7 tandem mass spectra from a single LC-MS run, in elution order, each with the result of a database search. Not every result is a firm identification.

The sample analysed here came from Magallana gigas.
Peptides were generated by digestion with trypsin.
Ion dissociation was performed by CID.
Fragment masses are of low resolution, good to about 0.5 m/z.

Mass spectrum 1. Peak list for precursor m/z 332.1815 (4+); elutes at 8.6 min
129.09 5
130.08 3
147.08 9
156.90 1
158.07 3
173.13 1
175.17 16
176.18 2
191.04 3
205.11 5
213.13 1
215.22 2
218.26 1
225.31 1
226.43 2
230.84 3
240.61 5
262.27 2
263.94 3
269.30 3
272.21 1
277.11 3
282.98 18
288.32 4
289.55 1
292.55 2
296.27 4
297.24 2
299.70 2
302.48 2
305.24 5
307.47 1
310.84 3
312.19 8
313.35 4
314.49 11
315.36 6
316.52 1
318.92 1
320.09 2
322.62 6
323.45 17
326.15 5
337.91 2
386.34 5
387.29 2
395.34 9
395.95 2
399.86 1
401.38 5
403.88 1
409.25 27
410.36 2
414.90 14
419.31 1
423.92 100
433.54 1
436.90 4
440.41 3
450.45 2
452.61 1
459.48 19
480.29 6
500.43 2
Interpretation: PDVPAGDVDKGKK (prob. 0.99)
Fragment matches:
129.09 5 none
130.08 3 none
147.08 9 y1
156.90 1 none
158.07 3 none
173.13 1 none
175.17 16 none
176.18 2 none
191.04 3 none
205.11 5 none
213.13 1 none
215.22 2 none
218.26 1 none
225.31 1 none
226.43 2 none
230.84 3 none
240.61 5 none
262.27 2 none
263.94 3 none
269.30 3 none
272.21 1 none
277.11 3 none
282.98 18 y8^3
288.32 4 none
289.55 1 none
292.55 2 none
296.27 4 none
297.24 2 none
299.70 2 none
302.48 2 none
305.24 5 none
307.47 1 none
310.84 3 none
312.19 8 b3
313.35 4 none
314.49 11 none
315.36 6 none
316.52 1 none
318.92 1 none
320.09 2 none
322.62 6 none
323.45 17 none
326.15 5 none
337.91 2 none
386.34 5 none
387.29 2 none
395.34 9 y7^2
395.95 2 none
399.86 1 none
401.38 5 none
403.88 1 none
409.25 27 b4
410.36 2 b4 13C
414.90 14 y8-H2O^2
419.31 1 none
423.92 100 y8^2
433.54 1 none
436.90 4 none
440.41 3 none
450.45 2 none
452.61 1 none
459.48 19 y9^2
480.29 6 b5
500.43 2 none

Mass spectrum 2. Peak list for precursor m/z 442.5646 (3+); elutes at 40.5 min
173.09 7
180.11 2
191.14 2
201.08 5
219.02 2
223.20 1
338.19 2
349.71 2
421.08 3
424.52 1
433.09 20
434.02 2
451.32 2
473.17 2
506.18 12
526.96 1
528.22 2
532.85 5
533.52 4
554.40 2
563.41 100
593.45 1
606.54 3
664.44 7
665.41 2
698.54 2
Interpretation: SIDDNAATHLIR (prob. 0.60) or something else (prob. 0.40)
Fragment matches:
173.09 7 a2
180.11 2 none
191.14 2 none
201.08 5 b2
219.02 2 none
223.20 1 none
338.19 2 none
349.71 2 none
421.08 3 none
424.52 1 none
433.09 20 none
434.02 2 none
451.32 2 none
473.17 2 none
506.18 12 y9^2
526.96 1 none
528.22 2 none
532.85 5 none
533.52 4 none
554.40 2 none
563.41 100 y10^2
593.45 1 none
606.54 3 none
664.44 7 none
665.41 2 none
698.54 2 none

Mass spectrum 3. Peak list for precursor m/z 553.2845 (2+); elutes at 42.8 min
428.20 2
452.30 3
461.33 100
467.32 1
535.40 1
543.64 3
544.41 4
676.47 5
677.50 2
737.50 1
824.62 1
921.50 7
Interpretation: ALPSGSDFGVR (prob. 0.90)
Fragment matches:
428.20 2 none
452.30 3 y9-H2O^2
461.33 100 y9^2
467.32 1 none
535.40 1 none
543.64 3 none
544.41 4 prec-H2O^2
676.47 5 none
677.50 2 none
737.50 1 none
824.62 1 none
921.50 7 y9

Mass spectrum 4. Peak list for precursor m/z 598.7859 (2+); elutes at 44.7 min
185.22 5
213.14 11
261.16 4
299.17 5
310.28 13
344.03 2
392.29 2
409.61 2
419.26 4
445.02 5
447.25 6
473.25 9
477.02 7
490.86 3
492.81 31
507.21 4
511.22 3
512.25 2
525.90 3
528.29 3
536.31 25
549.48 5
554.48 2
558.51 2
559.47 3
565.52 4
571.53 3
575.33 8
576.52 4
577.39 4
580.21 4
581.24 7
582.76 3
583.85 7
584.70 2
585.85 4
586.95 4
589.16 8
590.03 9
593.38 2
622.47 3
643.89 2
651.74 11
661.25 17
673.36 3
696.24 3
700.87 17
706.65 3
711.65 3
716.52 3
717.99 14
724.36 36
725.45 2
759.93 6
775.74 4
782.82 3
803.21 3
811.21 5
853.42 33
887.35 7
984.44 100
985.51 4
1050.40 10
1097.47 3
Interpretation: VLMEMGPEYK (prob. 0.99)
Fragment matches:
185.22 5 a2
213.14 11 b2
261.16 4 none
299.17 5 none
310.28 13 y2
344.03 2 none
392.29 2 none
409.61 2 none
419.26 4 none
445.02 5 none
447.25 6 none
473.25 9 b4
477.02 7 none
490.86 3 none
492.81 31 y8^2
507.21 4 none
511.22 3 none
512.25 2 none
525.90 3 none
528.29 3 none
536.31 25 y4
549.48 5 none
554.48 2 none
558.51 2 none
559.47 3 none
565.52 4 none
571.53 3 none
575.33 8 y5-H2O
576.52 4 y5-H2O 13C
577.39 4 none
580.21 4 none
581.24 7 none
582.76 3 none
583.85 7 none
584.70 2 none
585.85 4 none
586.95 4 none
589.16 8 none
590.03 9 prec-H2O^2
593.38 2 y5
622.47 3 none
643.89 2 none
651.74 11 none
661.25 17 b6
673.36 3 none
696.24 3 none
700.87 17 none
706.65 3 none
711.65 3 none
716.52 3 none
717.99 14 none
724.36 36 y6
725.45 2 y6 13C
759.93 6 none
775.74 4 none
782.82 3 none
803.21 3 none
811.21 5 none
853.42 33 y7
887.35 7 b8
984.44 100 y8
985.51 4 y8 13C
1050.40 10 b9
1097.47 3 y9

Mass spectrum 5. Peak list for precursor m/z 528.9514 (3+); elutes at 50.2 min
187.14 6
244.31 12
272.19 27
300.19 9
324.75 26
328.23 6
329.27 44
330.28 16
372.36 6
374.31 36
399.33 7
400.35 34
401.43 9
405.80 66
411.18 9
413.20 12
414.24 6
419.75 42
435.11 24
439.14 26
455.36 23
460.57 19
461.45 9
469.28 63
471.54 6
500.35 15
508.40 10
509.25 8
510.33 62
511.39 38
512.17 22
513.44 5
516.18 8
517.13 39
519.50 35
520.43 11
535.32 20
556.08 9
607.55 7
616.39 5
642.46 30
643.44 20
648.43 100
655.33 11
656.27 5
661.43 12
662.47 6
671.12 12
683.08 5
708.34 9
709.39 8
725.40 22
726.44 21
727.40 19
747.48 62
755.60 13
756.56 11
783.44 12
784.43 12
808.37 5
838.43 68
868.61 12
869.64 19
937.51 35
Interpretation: YGFKNDIVLYQPK (prob. 0.99)
Fragment matches:
187.14 6 none
244.31 12 y2
272.19 27 none
300.19 9 none
324.75 26 y5^2
328.23 6 none
329.27 44 none
330.28 16 none
372.36 6 y3
374.31 36 y6^2
399.33 7 none
400.35 34 none
401.43 9 none
405.80 66 none
411.18 9 none
413.20 12 none
414.24 6 none
419.75 42 b7^2
435.11 24 none
439.14 26 none
455.36 23 none
460.57 19 none
461.45 9 none
469.28 63 b8^2
471.54 6 none
500.35 15 none
508.40 10 none
509.25 8 none
510.33 62 none
511.39 38 none
512.17 22 none
513.44 5 none
516.18 8 none
517.13 39 none
519.50 35 none
520.43 11 none
535.32 20 y4
556.08 9 none
607.55 7 b10^2
616.39 5 none
642.46 30 none
643.44 20 none
648.43 100 y5
655.33 11 none
656.27 5 none
661.43 12 none
662.47 6 none
671.12 12 none
683.08 5 y11^2
708.34 9 none
709.39 8 none
725.40 22 b6
726.44 21 none
727.40 19 none
747.48 62 y6
755.60 13 none
756.56 11 none
783.44 12 none
784.43 12 none
808.37 5 none
838.43 68 b7
868.61 12 none
869.64 19 none
937.51 35 b8

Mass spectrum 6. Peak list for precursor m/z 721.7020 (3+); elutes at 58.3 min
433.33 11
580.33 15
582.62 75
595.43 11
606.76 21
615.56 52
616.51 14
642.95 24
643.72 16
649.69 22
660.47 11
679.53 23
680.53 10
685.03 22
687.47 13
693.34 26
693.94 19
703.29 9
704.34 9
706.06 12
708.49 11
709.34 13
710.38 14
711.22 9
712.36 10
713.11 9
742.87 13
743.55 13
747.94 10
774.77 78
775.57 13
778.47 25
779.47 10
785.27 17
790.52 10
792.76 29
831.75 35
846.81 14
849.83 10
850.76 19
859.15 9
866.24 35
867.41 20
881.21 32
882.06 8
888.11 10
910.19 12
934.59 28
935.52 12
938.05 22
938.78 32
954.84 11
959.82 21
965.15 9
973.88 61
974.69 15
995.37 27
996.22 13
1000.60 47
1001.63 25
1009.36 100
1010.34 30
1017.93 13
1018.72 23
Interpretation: GM(ox)ALNLERDNVGVVVFGNDK (prob. 0.90)
Fragment matches:
433.33 11 y4
580.33 15 y5
582.62 75 none
595.43 11 none
606.76 21 none
615.56 52 b11^2
616.51 14 none
642.95 24 none
643.72 16 none
649.69 22 none
660.47 11 none
679.53 23 y6
680.53 10 y6 13C
685.03 22 none
687.47 13 none
693.34 26 b13^2
693.94 19 none
703.29 9 none
704.34 9 none
706.06 12 none
708.49 11 none
709.34 13 none
710.38 14 none
711.22 9 none
712.36 10 none
713.11 9 none
742.87 13 b14^2
743.55 13 none
747.94 10 none
774.77 78 y14^2
775.57 13 none
778.47 25 y7
779.47 10 y7 13C
785.27 17 none
790.52 10 none
792.76 29 b15^2
831.75 35 none
846.81 14 none
849.83 10 none
850.76 19 none
859.15 9 none
866.24 35 b16^2
867.41 20 none
881.21 32 none
882.06 8 none
888.11 10 y16^2
910.19 12 none
934.59 28 y9
935.52 12 y9 13C
938.05 22 none
938.78 32 none
954.84 11 none
959.82 21 none
965.15 9 none
973.88 61 none
974.69 15 none
995.37 27 none
996.22 13 none
1000.60 47 none
1001.63 25 none
1009.36 100 b19^2
1010.34 30 none
1017.93 13 none
1018.72 23 none

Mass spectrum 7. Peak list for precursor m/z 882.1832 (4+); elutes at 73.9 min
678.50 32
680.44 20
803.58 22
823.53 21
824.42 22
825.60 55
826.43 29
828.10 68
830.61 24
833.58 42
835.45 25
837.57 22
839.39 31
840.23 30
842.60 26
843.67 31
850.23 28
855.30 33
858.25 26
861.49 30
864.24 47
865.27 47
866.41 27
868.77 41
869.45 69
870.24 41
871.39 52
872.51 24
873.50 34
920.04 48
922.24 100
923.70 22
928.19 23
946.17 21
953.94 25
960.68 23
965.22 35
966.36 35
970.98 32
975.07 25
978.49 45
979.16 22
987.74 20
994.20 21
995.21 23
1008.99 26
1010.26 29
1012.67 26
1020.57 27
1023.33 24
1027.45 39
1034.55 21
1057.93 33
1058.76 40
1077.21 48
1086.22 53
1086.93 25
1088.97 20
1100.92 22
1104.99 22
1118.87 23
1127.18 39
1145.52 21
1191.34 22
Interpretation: HPMVSNFDLSNLNTITSGAAPLGEGLTHEVM(ox)TR (prob. 0.90)
Fragment matches:
678.50 32 b12^2
680.44 20 none
803.58 22 none
823.53 21 none
824.42 22 none
825.60 55 none
826.43 29 none
828.10 68 y16^2
830.61 24 none
833.58 42 none
835.45 25 none
837.57 22 none
839.39 31 none
840.23 30 none
842.60 26 b15^2
843.67 31 none
850.23 28 none
855.30 33 none
858.25 26 none
861.49 30 none
864.24 47 none
865.27 47 none
866.41 27 none
868.77 41 none
869.45 69 none
870.24 41 none
871.39 52 y17^2
872.51 24 none
873.50 34 none
920.04 48 none
922.24 100 y18^2
923.70 22 none
928.19 23 none
946.17 21 none
953.94 25 none
960.68 23 none
965.22 35 b18^2
966.36 35 none
970.98 32 none
975.07 25 none
978.49 45 y19^2
979.16 22 none
987.74 20 none
994.20 21 none
995.21 23 none
1008.99 26 none
1010.26 29 none
1012.67 26 none
1020.57 27 none
1023.33 24 none
1027.45 39 none
1034.55 21 none
1057.93 33 none
1058.76 40 none
1077.21 48 none
1086.22 53 y21^2
1086.93 25 none
1088.97 20 none
1100.92 22 none
1104.99 22 none
1118.87 23 none
1127.18 39 none
1145.52 21 none
1191.34 22 none